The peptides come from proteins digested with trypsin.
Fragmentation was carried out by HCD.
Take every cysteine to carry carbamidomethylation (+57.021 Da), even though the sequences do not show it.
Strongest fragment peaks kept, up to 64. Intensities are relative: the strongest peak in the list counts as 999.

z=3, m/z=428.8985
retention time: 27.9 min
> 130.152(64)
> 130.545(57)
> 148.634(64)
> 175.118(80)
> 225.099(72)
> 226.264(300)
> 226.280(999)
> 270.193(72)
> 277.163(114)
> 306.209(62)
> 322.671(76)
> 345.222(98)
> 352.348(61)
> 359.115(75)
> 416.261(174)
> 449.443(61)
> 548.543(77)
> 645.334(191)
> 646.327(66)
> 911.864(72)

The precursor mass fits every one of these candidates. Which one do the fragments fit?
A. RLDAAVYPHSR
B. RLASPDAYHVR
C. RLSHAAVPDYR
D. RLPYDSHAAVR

Final answer: D, RLPYDSHAAVR.

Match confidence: confident, 99%
Peaks accounted for: 175.118: y1 | 270.193: b2 | 277.163: y5++ | 345.222: y3 | 416.261: y4 | 645.334: b5